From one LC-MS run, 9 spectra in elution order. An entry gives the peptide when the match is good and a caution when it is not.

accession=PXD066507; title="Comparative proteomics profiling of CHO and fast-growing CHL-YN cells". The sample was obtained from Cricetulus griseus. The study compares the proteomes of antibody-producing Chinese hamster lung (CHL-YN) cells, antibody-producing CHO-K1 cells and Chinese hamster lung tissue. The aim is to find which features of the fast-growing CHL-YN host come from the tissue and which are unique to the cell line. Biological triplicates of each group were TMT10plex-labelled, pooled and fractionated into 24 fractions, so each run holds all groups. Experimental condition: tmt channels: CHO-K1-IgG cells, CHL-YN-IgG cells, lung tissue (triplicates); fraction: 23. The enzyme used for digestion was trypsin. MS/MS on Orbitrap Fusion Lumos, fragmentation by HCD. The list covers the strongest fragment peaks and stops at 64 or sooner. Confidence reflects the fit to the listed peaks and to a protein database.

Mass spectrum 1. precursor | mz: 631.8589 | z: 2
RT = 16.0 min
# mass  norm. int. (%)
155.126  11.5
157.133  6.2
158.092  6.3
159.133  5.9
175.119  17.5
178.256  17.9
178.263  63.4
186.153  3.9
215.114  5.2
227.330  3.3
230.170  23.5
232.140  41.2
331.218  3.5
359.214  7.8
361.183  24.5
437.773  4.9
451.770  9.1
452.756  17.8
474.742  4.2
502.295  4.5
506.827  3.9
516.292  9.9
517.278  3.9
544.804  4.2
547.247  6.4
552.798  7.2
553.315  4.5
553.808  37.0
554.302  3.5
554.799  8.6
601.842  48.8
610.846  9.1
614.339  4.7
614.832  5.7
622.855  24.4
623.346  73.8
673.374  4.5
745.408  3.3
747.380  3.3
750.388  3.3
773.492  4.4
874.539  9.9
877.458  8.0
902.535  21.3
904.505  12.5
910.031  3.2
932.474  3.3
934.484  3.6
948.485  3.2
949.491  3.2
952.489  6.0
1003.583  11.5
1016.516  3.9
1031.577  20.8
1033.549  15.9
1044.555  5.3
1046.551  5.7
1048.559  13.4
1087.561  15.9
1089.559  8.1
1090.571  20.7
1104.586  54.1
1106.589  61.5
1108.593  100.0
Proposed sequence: [+229.1629]-EK[+229.1629]GEEGR (80%)
What each peak is:
y1-NH3	158.092
y1	175.119
y2-NH3	215.114
whole tag	230.170
y2	232.140
a1	331.218
b1	359.214
y3	361.183
b4++	451.770
y6++	452.756
b5++	516.292
b6++	544.804
y5	547.247
parent-H2O++	622.855
parent-NH3++	623.346
internal K[+229.1629]GEE	673.374
b3	773.492
a4	874.539
b4	902.535
y6	904.505
a5	1003.583
b5	1031.577

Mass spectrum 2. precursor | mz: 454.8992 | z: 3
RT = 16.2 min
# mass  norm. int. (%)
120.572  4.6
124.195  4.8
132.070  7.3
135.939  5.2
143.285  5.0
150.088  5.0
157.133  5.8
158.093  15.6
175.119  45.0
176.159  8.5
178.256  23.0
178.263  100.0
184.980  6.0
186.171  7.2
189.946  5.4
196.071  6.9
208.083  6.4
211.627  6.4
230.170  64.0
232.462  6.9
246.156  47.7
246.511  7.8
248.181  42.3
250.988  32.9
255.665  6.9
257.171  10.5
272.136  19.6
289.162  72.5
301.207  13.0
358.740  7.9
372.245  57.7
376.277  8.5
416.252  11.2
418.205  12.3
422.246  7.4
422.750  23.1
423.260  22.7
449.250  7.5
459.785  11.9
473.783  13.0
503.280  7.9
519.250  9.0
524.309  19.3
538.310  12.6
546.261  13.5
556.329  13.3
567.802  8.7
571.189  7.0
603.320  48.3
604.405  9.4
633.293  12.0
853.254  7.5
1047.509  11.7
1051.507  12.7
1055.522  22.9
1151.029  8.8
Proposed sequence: [+229.1629]-AAPSSSSGAGDAR (95%)
What each peak is:
y1-NH3	158.093
y1	175.119
whole tag	230.170
y2	246.156
b1	301.207
b2	372.245
y4	418.205
y6	546.261
b4	556.329
y7	633.293

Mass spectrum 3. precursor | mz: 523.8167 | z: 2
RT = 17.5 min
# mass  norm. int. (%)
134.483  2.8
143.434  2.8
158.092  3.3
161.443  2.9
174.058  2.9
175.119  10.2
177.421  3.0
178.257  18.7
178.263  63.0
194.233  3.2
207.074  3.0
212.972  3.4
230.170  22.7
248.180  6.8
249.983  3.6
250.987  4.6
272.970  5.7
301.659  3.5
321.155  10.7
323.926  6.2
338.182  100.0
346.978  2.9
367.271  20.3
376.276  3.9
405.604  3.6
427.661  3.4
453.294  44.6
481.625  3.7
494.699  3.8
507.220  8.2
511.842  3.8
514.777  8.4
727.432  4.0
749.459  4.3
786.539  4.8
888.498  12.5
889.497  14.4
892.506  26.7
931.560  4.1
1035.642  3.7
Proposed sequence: unassigned

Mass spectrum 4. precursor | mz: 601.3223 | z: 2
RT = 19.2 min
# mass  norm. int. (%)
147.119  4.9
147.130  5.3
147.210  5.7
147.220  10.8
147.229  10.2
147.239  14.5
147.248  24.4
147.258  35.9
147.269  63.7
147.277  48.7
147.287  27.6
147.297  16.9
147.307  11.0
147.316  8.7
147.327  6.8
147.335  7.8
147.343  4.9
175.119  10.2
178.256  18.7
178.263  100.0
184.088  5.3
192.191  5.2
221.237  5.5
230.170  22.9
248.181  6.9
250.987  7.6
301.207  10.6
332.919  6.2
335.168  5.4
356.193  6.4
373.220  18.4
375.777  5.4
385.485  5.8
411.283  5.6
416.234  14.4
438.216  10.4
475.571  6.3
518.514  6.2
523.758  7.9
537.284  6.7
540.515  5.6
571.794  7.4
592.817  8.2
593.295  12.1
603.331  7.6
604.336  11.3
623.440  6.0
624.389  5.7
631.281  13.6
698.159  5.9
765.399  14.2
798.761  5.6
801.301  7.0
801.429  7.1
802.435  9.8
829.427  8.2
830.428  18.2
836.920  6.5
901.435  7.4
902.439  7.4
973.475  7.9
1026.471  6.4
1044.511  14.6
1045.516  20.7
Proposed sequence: [+229.1629]-ASASGPEPTR (50%)
What each peak is:
y1	175.119
whole tag	230.170
b1	301.207
y3-NH3	356.193
y3	373.220
b5	603.331
a7	801.429
b7	829.427
y9	901.435
y9 M+1	902.439

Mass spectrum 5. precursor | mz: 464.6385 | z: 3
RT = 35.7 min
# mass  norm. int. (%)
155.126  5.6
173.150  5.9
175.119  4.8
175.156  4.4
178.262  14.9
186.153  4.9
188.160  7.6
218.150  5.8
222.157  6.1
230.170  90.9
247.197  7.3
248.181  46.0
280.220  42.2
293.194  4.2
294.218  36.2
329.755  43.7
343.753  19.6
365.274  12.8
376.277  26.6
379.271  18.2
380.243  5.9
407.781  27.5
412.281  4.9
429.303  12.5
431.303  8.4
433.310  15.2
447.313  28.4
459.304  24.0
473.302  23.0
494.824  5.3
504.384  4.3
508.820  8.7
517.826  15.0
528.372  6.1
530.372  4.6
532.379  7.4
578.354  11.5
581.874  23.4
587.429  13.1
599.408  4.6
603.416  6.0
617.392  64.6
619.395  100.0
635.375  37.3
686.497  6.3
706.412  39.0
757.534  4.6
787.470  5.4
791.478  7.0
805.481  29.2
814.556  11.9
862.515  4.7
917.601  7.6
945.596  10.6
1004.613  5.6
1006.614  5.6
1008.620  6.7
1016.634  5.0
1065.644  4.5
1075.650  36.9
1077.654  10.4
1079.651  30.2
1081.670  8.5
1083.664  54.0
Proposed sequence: none found

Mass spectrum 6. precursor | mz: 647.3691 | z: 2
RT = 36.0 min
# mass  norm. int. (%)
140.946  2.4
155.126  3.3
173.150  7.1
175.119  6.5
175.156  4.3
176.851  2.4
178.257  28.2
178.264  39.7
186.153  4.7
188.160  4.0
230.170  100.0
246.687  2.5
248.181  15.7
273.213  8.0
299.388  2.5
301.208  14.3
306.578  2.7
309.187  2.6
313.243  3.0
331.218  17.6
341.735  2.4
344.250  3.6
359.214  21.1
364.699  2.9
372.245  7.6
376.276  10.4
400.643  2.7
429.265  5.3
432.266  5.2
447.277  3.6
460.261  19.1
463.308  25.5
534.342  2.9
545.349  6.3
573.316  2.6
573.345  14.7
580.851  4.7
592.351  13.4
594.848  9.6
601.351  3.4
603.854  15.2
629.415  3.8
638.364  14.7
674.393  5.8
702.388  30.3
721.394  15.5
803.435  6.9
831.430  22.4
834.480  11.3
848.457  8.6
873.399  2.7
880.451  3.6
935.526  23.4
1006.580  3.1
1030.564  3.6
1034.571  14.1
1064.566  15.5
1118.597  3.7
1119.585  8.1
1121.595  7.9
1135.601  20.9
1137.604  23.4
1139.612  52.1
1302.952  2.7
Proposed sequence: [+229.1629]-ETLEEK[+229.1629]S (85%)
What each peak is:
whole tag	230.170
a1	331.218
b1	359.214
a2	432.266
b2	460.261
y2	463.308
a3	545.349
b3	573.345
y3	592.351
b6++	594.848
parent-H2O++	638.364
a4	674.393
b4	702.388
y4	721.394
a5	803.435
b5	831.430
y5	834.480
y6	935.526

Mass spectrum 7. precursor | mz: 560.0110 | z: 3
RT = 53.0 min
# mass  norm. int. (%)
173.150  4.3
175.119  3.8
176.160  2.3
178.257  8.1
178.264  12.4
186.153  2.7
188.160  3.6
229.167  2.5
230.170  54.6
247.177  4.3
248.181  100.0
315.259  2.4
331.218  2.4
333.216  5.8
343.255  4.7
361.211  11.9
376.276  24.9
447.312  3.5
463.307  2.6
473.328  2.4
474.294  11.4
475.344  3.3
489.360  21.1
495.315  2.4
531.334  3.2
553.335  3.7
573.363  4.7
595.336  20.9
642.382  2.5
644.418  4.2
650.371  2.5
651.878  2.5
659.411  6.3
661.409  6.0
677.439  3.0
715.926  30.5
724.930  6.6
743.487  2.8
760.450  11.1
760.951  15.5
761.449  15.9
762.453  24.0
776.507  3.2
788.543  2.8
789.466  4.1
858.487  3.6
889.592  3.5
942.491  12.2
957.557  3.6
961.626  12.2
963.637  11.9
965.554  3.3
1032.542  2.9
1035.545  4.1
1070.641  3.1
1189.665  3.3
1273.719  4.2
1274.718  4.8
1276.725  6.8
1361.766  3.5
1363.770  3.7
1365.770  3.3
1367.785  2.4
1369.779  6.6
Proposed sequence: [+229.1629]-MIDK[+229.1629]NELK[+229.1629] (40%)
What each peak is:
whole tag	230.170
a1	333.216
b1	361.211
y1	376.276
b2	474.294
y2	489.360
b6++	595.336
b7++	651.878
y7++	659.411
b6	1189.665

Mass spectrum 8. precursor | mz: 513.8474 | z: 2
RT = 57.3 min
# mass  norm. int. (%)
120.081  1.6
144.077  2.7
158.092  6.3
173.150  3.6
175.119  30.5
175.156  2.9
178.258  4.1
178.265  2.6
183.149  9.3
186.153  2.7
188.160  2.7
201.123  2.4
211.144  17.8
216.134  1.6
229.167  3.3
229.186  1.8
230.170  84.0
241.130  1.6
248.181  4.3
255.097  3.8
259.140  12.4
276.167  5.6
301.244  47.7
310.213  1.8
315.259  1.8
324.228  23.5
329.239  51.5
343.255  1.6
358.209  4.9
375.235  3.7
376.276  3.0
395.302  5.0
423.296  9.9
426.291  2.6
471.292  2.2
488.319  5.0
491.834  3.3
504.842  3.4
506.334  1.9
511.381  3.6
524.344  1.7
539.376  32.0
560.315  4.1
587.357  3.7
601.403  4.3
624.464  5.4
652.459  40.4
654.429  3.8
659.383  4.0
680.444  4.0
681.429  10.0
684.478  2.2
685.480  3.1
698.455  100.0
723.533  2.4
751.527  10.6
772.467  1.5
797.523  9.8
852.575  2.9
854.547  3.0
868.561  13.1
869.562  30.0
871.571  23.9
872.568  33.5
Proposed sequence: [+229.1629]-VPLLVTR (90%)
What each peak is:
y1-NH3	158.092
y1	175.119
internal PL-CO	183.149
internal VT	201.123
internal PL	211.144
whole tag	230.170
y2-NH3	259.140
y2	276.167
a1	301.244
internal PLL	324.228
b1	329.239
y3-NH3	358.209
y3	375.235
internal PLLV	423.296
b2	426.291
y4-NH3	471.292
y4	488.319
parent-H2O++	504.842
a3	511.381
internal PLLVT	524.344
b3	539.376
y5	601.403
a4	624.464
b4	652.459
y6-H2O	680.444
y6-NH3	681.429
y6	698.455
a5	723.533
b5	751.527
b6	852.575

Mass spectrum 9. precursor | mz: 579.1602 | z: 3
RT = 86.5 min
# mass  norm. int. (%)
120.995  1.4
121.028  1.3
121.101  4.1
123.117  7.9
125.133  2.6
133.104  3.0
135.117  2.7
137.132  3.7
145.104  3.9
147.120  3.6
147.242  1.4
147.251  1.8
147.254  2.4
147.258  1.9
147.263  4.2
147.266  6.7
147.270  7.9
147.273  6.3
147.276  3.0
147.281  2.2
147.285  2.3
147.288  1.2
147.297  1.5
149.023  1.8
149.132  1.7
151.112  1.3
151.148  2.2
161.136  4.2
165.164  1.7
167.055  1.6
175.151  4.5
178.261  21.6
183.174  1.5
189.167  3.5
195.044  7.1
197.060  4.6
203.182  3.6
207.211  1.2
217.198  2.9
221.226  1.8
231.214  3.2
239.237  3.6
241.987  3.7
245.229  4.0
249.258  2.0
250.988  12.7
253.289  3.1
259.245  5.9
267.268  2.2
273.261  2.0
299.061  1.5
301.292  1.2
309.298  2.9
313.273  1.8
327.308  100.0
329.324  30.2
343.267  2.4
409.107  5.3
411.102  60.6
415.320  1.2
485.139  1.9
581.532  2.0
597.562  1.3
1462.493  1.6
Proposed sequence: not identified